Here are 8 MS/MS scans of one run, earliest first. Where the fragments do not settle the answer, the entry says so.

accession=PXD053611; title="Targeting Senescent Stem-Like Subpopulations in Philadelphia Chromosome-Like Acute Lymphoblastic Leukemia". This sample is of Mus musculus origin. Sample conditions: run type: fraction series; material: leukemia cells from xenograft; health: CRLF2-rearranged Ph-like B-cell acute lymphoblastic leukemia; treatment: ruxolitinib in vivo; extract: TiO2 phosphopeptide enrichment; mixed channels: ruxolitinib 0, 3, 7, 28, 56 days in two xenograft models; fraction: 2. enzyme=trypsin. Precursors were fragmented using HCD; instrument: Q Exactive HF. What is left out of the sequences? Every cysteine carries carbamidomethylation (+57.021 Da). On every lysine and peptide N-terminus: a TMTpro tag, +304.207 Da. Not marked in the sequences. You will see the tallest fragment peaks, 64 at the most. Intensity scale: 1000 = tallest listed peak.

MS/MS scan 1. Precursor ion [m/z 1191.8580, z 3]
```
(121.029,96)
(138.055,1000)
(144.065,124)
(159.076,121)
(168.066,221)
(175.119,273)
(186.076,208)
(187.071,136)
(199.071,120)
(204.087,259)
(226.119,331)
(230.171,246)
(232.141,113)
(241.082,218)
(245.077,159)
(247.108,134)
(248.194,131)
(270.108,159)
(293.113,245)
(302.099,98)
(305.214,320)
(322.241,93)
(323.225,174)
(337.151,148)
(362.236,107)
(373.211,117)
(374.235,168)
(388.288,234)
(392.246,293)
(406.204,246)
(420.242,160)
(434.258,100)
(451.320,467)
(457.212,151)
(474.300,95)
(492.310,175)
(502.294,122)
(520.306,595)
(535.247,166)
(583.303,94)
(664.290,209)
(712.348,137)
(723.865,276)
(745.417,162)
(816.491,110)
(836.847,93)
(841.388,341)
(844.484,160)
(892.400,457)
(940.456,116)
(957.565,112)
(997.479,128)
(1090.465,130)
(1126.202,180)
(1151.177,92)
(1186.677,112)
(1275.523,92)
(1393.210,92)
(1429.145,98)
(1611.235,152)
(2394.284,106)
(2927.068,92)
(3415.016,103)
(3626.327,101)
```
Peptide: SQPQVLVEQSQSASGRDS(+79.97)DT(+79.97)DVEEESSGR with an M+2 precursor, probability 0.25 or SQPQVLVEQS(+79.97)QSASGRDSDT(+79.97)DVEEESSGR with an M+2 precursor, probability 0.20 or SQPQVLVEQSQSAS(+79.97)GRDSDT(+79.97)DVEEESSGR with an M+2 precursor, probability 0.20 or SQPQVLVEQSQS(+79.97)ASGRDSDT(+79.97)DVEEESSGR with an M+2 precursor, probability 0.15
The peaks do not settle the modification site.
Fragment matches under the best match: y1 175.119; y2 232.141; tag ion 305.214; b1 392.246; y4 406.204; a2 492.310; b2-H2O 502.294; b2 520.306; y5 535.247; y6 664.290; b4 745.417; a5 816.491; b5 844.484; y8 892.400; b6 957.565; y10-H3PO4 1090.465

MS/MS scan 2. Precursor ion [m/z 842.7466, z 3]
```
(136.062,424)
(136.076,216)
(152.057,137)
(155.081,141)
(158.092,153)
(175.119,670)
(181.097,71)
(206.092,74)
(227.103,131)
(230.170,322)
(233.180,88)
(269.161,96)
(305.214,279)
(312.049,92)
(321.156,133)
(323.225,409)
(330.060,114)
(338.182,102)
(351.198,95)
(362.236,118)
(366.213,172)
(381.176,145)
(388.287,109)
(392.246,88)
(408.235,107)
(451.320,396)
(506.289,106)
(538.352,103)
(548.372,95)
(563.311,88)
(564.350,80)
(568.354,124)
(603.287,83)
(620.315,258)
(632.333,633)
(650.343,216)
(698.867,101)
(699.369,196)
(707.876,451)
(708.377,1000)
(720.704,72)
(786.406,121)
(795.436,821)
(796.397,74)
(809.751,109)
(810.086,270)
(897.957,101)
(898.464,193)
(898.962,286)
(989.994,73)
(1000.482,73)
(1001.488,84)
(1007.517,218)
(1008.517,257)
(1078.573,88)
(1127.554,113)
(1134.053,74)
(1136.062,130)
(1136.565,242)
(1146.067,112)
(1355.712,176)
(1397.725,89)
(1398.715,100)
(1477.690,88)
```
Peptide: GSGGS(+79.97)PGPEPPGRPDGSSLLYR with an M+2 precursor, probability 0.99
Fragment matches: imm. Y 136.076; y1-NH3 158.092; y1 175.119; tag ion 305.214; y2-NH3 321.156; y2 338.182; b1 362.236; int. PGPE 381.176; int. PPGR 408.235; b3 506.289; b4 563.311; y4 564.350; int. PPGRPD 620.315; b5-H3PO4 632.333; y12-H2O++ 650.343; y13-H2O++ 698.867; y13-NH3++ 699.369; y13++ 707.876; y13++ M+1 708.377; b7-H3PO4 786.406; y7 795.436; y17++ 897.957; y17++ M+1 898.464; y17++ M+2 898.962; y9 1007.517; y9 M+1 1008.517; y13-NH3 1397.725

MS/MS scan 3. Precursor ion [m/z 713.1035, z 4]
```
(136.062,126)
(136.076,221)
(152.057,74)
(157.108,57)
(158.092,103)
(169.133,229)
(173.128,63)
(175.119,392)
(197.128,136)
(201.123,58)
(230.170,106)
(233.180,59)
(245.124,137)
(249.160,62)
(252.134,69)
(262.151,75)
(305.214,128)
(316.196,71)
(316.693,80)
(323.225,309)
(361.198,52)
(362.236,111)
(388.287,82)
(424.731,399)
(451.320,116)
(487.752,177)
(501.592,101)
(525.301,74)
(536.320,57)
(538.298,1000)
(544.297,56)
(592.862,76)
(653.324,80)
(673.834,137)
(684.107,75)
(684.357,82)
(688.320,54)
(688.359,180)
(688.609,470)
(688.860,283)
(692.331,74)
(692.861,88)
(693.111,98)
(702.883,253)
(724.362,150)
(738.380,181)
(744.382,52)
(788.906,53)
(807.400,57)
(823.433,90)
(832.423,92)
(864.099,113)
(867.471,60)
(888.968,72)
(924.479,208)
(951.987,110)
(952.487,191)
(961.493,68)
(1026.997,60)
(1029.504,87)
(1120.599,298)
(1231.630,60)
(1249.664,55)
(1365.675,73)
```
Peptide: GNRTDGS(+79.97)ISGDRQPVTVADYISR with an M+1 precursor, probability 0.98
Fragment matches: imm. Y 136.076; y1-H2O 157.108; y1-NH3 158.092; int. PV-CO 169.133; int. IS-CO 173.128; y1 175.119; int. PV 197.128; int. IS 201.123; y2-NH3 245.124; y2 262.151; tag ion 305.214; b3++ 316.693; b1 362.236; b5++ 424.731; b7-H3PO4++ 487.752; y4 538.298; b8-H3PO4++ 544.297; y5 653.324; b11-H3PO4++ 673.834; precursor-H3PO4++++ 688.359; precursor-H3PO4++++ M+1 688.609; precursor-H3PO4++++ M+2 688.860; y12++ 702.883; y6 724.362; y14++ 788.906; y7 823.433; y15++ 832.423; y16++ 888.968; y8 924.479; y18-H3PO4++ 951.987; y18-H3PO4++ M+1 952.487; y10 1120.599; b10-H3PO4 1231.630

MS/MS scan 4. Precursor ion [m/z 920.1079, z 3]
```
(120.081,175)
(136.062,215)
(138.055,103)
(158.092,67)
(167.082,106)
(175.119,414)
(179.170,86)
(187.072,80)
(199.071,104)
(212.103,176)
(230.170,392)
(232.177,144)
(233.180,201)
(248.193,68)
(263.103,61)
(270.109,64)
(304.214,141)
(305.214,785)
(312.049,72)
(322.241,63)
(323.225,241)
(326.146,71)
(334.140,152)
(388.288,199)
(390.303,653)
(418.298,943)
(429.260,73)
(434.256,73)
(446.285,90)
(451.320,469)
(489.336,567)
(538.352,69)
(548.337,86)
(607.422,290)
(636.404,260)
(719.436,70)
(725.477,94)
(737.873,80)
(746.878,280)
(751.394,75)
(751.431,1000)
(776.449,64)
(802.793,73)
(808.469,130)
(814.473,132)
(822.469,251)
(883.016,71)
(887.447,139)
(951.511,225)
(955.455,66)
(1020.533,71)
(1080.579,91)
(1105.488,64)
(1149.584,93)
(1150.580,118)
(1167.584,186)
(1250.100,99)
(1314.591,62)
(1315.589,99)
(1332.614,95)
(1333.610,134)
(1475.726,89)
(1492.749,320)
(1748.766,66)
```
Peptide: IAFDAESEPNNSSGS(+79.97)MEKR with an M+1 precursor, probability 0.55 or IAFDAESEPNNSS(+79.97)GSMEKR with an M+1 precursor, probability 0.40 or IAFDAESEPNNS(+79.97)SGSMEKR with an M+1 precursor, probability 0.05
The peaks do not settle the modification site.
Fragment matches under the best match: imm. F 120.081; y1-NH3 158.092; y1 175.119; int. DA 187.072; int. PN 212.103; int. FD 263.103; y2++ 304.214; tag ion 305.214; int. PNN 326.146; int. AFD 334.140; a1 390.303; b1 418.298; y4++ 434.256; b2 489.336; y2 607.422; b3 636.404; y3-NH3 719.436; y11-H3PO4++ 746.878; b4 751.431; b5 822.469; b6 951.511; b7-H2O 1020.533; y7-H3PO4 1080.579; b8-H2O 1149.584; b8-H2O M+1 1150.580; b8 1167.584

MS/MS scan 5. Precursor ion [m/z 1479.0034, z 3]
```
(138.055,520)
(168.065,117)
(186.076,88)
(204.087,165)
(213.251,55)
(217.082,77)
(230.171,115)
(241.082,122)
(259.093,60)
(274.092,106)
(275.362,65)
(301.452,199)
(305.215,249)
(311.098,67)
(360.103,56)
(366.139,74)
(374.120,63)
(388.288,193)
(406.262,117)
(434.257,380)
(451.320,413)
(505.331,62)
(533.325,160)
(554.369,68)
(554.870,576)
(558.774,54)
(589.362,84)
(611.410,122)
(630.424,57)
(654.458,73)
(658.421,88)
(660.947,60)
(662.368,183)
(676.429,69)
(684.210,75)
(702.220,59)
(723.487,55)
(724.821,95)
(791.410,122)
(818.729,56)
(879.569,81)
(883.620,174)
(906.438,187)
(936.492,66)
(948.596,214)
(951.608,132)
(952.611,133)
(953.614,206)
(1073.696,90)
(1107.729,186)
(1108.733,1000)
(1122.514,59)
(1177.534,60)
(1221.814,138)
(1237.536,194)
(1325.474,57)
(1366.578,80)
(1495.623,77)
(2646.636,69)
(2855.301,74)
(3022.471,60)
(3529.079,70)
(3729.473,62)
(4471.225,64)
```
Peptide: EVEEDSEDEEMS(+79.97)EDEDDSSGEEEVVIPQKK with an M+1 precursor, probability 0.40 or EVEEDSEDEEMSEDEDDS(+79.97)SGEEEVVIPQKK with an M+1 precursor, probability 0.30 or EVEEDSEDEEMSEDEDDSS(+79.97)GEEEVVIPQKK with an M+1 precursor, probability 0.20
The peaks do not settle the modification site.
Fragment matches under the best match: int. SE 217.082; int. EE-H2O 241.082; int. EE 259.093; tag ion 305.215; int. DED 360.103; int. EED 374.120; a1 406.262; b1 434.257; y1 451.320; a2 505.331; b2 533.325; y4++ 554.870; y5++ 611.410; int. PQK 658.421; y6++ 660.947; b3 662.368; b4 791.410; y2 883.620; b5 906.438; y4 1108.733; b7 1122.514; y5 1221.814; b8 1237.536; b9 1366.578; b10 1495.623

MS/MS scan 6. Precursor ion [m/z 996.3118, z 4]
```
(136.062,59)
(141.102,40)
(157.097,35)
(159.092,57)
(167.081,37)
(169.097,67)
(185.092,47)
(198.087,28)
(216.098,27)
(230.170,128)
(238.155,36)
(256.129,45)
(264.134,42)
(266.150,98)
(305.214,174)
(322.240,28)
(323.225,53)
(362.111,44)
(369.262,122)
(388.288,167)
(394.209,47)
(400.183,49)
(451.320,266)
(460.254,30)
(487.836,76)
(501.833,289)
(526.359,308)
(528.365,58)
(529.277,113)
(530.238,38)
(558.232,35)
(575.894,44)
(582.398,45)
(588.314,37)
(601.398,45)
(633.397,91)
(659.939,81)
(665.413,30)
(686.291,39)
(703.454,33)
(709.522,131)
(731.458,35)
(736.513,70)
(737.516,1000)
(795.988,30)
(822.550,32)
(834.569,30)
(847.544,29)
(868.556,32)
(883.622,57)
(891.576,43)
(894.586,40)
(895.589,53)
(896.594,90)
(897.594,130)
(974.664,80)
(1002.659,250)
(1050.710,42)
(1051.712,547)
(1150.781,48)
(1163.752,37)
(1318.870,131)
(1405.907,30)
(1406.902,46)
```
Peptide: KPPAPPS(+79.97)PVQSQSPSTNWSPAVPAKK with an M+2 precursor, probability 0.90
Fragment matches: int. PA-CO 141.102; int. SP-CO 157.097; imm. W 159.092; int. SP-H2O 167.081; int. PA 169.097; int. SP 185.092; int. QS-H2O 198.087; int. QS 216.098; int. SPA 256.129; int. PPA 266.150; tag ion 305.214; int. PPS(+79.97) 362.111; b1++ 369.262; int. SQSP 400.183; y1 451.320; int. PPAPP 460.254; b4++ 501.833; y4++ 526.359; int. PPS(+79.97)PV 558.232; y5++ 575.894; int. PAK 601.398; b7-H3PO4++ 633.397; y7++ 659.939; int. PPS(+79.97)PVQ 686.291; y8++ 703.454; a1 709.522; b9-H3PO4++ 731.458; b1 737.516; b2 834.569; int. PAVPAK 868.556; y2 883.622; a4 974.664; b4 1002.659; y4 1051.712; y5 1150.781; y7 1318.870; y8 1405.907; y8 M+1 1406.902

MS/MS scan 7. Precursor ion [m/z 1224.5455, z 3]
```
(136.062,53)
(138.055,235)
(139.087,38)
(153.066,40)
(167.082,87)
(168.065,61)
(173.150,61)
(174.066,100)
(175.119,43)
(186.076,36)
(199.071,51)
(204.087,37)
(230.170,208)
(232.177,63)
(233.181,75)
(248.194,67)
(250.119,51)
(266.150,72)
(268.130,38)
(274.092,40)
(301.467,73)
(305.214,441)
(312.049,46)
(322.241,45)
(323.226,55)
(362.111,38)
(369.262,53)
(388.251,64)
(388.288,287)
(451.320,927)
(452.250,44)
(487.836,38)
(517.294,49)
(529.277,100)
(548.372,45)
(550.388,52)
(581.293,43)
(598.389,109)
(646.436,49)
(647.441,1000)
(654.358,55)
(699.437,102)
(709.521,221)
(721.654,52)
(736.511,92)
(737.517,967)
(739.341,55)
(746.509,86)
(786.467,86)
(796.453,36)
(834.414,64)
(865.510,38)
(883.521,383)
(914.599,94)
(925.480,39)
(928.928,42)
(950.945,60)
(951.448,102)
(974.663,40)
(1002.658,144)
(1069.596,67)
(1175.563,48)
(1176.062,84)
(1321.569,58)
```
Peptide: M(+15.99)ES(+79.97)TEENEDRLATSS(+79.97)PEQSWPSTFK with an M+1 precursor, probability 0.20 or M(+15.99)EST(+79.97)EENEDRLATSS(+79.97)PEQSWPSTFK with an M+1 precursor, probability 0.15 or M(+15.99)ES(+79.97)TEENEDRLATSSPEQS(+79.97)WPSTFK with an M+1 precursor, probability 0.10 or M(+15.99)EST(+79.97)EENEDRLATSSPEQS(+79.97)WPSTFK with an M+1 precursor, probability 0.10
The peaks do not settle the modification site.
Fragment matches under the best match: tag ion 305.214; y1 451.320; b1 452.250; b2-CH4SO 517.294; b2 581.293; y2 598.389; y3 699.437; y4 786.467; y5-H2O 865.510; y5 883.521; y6 1069.596

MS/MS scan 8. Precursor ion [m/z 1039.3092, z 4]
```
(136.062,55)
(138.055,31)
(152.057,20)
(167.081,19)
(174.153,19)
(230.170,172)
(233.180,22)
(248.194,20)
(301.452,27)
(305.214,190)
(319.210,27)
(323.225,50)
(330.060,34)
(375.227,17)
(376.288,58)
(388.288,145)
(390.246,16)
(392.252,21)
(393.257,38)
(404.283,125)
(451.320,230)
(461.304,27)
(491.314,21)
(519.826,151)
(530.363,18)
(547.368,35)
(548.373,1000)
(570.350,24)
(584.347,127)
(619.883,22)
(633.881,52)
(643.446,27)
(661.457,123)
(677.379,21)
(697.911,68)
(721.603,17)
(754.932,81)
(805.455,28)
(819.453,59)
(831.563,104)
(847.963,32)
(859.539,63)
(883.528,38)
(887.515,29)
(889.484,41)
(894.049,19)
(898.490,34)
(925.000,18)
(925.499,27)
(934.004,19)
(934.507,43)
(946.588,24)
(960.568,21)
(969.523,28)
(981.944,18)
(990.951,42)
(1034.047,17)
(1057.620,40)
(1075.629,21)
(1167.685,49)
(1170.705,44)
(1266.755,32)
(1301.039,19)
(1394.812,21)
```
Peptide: VSKDEVQNEGTAAESDS(+79.97)PLKEDGLLPK with an M+1 precursor, probability 0.90 or VSKDEVQNEGTAAES(+79.97)DSPLKEDGLLPK with an M+1 precursor, probability 0.05
The peaks do not settle the modification site.
Fragment matches under the best match: tag ion 305.214; a1 376.288; b1 404.283; y1 451.320; b2 491.314; b4++ 519.826; y2-H2O 530.363; y2 548.373; b5++ 584.347; b6++ 633.881; y3-H2O 643.446; y3 661.457; int. KDE 677.379; b7++ 697.911; b8++ 754.932; b9++ 819.453; y5 831.563; b10++ 847.963; y10++ 859.539; int. PLKED 887.515; b11-H2O++ 889.484; y11-H3PO4++ 894.049; b11++ 898.490; b12-H2O++ 925.000; b12-NH3++ 925.499; b12++ 934.004; b12++ M+1 934.507; y6 946.588; b13++ 969.523; b14++ 1034.047; y7-H2O 1057.620; y7 1075.629; b5 1167.685; b6 1266.755; b7 1394.812